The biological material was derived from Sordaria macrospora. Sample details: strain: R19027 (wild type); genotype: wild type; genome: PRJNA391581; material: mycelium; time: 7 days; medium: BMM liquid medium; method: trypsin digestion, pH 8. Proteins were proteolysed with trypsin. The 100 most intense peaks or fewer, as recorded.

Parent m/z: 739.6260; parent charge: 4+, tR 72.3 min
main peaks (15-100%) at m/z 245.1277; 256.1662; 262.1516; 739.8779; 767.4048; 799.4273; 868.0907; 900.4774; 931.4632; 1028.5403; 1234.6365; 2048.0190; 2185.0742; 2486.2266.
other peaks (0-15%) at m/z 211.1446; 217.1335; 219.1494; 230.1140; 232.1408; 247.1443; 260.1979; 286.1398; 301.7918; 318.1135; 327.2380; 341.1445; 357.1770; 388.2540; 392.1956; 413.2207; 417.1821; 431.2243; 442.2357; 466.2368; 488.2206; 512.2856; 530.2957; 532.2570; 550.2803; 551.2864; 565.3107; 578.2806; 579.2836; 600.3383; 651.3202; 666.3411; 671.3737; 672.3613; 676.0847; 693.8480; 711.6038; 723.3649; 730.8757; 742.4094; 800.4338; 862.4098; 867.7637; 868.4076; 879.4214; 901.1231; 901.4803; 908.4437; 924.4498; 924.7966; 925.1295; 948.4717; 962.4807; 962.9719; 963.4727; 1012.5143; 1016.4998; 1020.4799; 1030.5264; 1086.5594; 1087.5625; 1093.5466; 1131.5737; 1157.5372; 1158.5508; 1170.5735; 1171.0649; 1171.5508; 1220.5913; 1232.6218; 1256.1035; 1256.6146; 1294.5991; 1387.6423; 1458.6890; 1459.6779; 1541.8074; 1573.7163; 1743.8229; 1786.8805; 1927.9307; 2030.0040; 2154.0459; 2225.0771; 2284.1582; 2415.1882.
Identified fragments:
262.1516	y2 +SR
1028.5403	y9
1541.8074	y13
2048.0190	y17
2185.0742	y18 +H
2284.1582	y19 +V
2415.1882	y20 +M
2486.2266	y21 +A
867.7637	y22(3+) +D
924.4498	y24(3+) +AV
256.1662	b3 +LAA
1927.9307	b17
245.1277	y2-17
1786.8805	y15-17
2030.0040	y17-18
1232.6218	b22-18(2+)
211.1446	LP internal
286.1398	AVD internal
318.1135	DAM internal
357.1770	AAVD internal
392.1956	PFF internal
417.1821	VDAM internal
868.0907	y22(3+) iso1
Proposed sequence: LAAVDAMVHPFFDELRDPSTRLPDSR (confidence 90%)
Modified residues: none
Cleavages seen: 11 of 25
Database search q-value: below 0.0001
Protein: Protein kinase domain-containing protein (SMACR_04408, A0A8S8ZN98)
Protein positions: 286-311
Measured neutral mass: 2954.475 Da